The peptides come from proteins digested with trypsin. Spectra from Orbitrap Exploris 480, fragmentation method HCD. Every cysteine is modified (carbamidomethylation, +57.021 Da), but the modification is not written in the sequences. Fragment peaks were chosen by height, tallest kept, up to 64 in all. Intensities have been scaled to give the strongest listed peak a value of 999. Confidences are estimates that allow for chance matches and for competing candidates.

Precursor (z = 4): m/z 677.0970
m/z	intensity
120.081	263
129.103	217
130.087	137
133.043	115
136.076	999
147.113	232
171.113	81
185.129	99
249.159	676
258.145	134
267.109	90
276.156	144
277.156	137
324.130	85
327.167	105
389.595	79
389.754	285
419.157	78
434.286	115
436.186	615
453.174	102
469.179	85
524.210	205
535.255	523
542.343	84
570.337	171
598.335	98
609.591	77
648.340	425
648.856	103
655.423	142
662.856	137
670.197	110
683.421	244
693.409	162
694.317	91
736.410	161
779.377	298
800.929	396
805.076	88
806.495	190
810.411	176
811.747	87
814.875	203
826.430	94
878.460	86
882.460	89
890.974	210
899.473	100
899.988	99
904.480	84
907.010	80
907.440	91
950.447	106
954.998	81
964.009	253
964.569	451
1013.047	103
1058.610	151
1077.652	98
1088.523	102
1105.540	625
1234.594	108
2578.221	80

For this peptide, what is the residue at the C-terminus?
Lysine (K)

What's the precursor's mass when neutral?
2704.359 Da, calculated as (m/z − 1.00728) × 4.

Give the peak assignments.
120.08	immonium F
129.10	y1-H2O
130.09	y1-NH3
133.04	immonium C(cam)
136.08	immonium Y
147.11	y1
171.11	internal-GL
185.13	internal-LA
249.16	a2
258.15	y2-H2O
267.11	internal-HE
276.16	y2
277.16	b2
324.13	internal-ADH
327.17	internal-PTQ
419.16	y3-NH3
436.19	y3
453.17	internal-ADHE
535.26	y4
648.34	y5
693.41	b5
736.41	b13++
779.38	y6
800.93	b14++
806.50	b6
810.41	y21+++
814.88	y14++
890.97	b16-H2O++
899.99	b16++
907.44	y7
950.45	y17++
955.00	b17-H2O++
964.01	b17++
964.57	b8
1077.65	b9
1088.52	y9-NH3
1105.54	y9
1234.59	y10

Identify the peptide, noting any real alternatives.
1. YILRFLTGLAADHEPTQMLVCEK, 99%

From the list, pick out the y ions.
y1, y2, y3, y4, y5, y6, y7, y9, y10, y14, y17 and y21.

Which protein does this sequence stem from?
Protein purity of essence (LOC113494523, A0A7E5VK81), residues 4795 to 4817.

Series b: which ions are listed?
b2, b5, b6, b8, b9, b13, b14, b16 and b17.